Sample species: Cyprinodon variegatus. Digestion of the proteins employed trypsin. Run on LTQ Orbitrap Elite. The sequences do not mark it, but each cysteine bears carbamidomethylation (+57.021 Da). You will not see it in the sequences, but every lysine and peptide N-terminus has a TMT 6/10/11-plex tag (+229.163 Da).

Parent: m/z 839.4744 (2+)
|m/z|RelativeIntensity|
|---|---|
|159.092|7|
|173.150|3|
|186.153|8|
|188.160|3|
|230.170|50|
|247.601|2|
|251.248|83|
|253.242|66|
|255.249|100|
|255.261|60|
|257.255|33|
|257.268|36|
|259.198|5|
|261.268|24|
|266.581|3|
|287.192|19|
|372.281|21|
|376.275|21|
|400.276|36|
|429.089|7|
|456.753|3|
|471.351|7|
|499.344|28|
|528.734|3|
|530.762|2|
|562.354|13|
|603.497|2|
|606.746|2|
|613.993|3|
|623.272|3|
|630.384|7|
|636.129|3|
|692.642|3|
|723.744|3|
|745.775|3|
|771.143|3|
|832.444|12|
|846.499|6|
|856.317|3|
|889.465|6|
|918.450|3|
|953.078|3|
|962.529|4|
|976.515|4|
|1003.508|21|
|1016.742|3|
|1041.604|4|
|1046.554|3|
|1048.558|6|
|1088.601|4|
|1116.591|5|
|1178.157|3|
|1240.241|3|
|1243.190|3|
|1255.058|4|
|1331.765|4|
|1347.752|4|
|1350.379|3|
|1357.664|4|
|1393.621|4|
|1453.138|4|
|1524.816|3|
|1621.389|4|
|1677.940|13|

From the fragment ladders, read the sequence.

The precursor is at m/z 839.4744, its charge is 2+, and its neutral mass is 1676.934 Da.

From a start of water plus a proton (19.018), the y ions read from the C-terminal end:
y1 376.275: +357.257 = K(+229.16)
y2 562.354: +186.079 = W
y 846.499: +284.145 = a mass that would fit F + H, or Q + R
y 1048.558: +202.059 = a mass that would fit A + M, or D + S
Taking the last y ion from MH+ leaves 629.38 = an unread stretch

b series (read from the N-terminus; start 1.007, a proton):
b1 287.192: +286.185 = G with the terminal +229.16
b2 400.276: +113.084 = L/I
b3 499.344: +99.068 = V
b4 630.384: +131.040 = M
b6 832.444: +202.060 = a mass that would fit A + M, or D + S
b7 889.465: +57.021 = G
b8 1003.508: +114.043 = N
b9 1116.591: +113.083 = L/I
What is left from the last b ion to MH+ less water: 543.34 = a mass that would fit K(+229.16) + W

Partial sequence: GLVM[202.060 Da]GNLWK. L stands for leucine or isoleucine, which have the same mass.

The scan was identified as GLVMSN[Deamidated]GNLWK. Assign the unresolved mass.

202.060 = SN[Deamidated] (calculated 202.059)
Calculated mass 1676.933 Da; observed 1676.934 Da.

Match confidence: strong, 95%
Interpreted peaks:
159.092: Imm-W
230.170: intact tag
259.198: a1
287.192: b1
372.281: a2
376.275: y1
400.276: b2
471.351: a3
499.344: b3
562.354: y2
630.384: b4
832.444: b6
846.499: y5
889.465: b7
1003.508: b8
1048.558: y7
1088.601: a9
1116.591: b9
1677.940: parent